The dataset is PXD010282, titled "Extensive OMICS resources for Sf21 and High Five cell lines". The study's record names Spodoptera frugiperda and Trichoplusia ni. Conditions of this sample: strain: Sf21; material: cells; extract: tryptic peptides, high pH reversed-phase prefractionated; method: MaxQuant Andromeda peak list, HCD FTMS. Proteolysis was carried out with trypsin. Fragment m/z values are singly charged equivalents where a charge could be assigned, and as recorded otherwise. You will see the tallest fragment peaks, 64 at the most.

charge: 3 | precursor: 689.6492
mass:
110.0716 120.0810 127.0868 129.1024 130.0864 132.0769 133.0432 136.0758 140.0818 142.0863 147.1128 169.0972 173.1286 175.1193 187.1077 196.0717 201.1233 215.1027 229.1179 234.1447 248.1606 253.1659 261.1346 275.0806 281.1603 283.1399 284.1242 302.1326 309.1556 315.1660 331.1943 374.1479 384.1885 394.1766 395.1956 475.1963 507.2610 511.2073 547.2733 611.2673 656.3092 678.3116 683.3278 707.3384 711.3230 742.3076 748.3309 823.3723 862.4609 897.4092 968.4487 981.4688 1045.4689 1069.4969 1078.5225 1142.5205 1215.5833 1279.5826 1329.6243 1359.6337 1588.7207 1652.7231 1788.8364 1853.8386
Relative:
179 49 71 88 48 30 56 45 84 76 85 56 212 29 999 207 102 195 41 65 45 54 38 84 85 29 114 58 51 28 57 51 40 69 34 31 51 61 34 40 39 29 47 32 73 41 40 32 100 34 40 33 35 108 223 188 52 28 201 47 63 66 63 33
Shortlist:
- DVSINC[Carbamidomethyl]VHPGFVMTDM[Oxidation]TK 98%
Calculated monoisotopic mass: 2065.9271 Da; Precursor mass error: -0.7 ppm; Explained intensity: 64%; Backbone bonds with an ion: 11 of 17; Precursor neutral mass: 2065.926 Da; Residues whose order the peaks leave open: D1-V2, N5-V7, G10-V12, T14-D15
Fragment matches: {"110.0716": "immonium H", "120.0810": "immonium F", "129.1024": "y(1)-H2O", "130.0864": "y(1)-NH3", "133.0432": "immonium C(cam)", "147.1128": "y(1)", "173.1286": "internal SI-CO", "187.1077": "a(2)", "201.1233": "internal SI", "215.1027": "b(2)", "248.1606": "y(2)", "275.0806": "internal NC[Carbamidomethyl]", "284.1242": "b(3)-H2O", "302.1326": "b(3)", "315.1660": "internal SIN", "374.1479": "internal NC[Carbamidomethyl]V", "395.1956": "y(3)", "475.1963": "internal SINC[Carbamidomethyl]", "511.2073": "internal NC[Carbamidomethyl]VH", "547.2733": "y(5)-CH4SO", "611.2673": "y(5)", "678.3116": "y(6)-CH4SO", "742.3076": "y(6)", "823.3723": "y(7)-H2O", "981.4688": "y(9)-CH4SO", "1045.4689": "y(9)", "1078.5225": "y(10)-CH4SO", "1142.5205": "y(10)", "1215.5833": "y(11)-CH4SO", "1279.5826": "y(11)", "1588.7207": "y(14)-CH4SO", "1652.7231": "y(14)", "1788.8364": "y(16)-CH4SO"}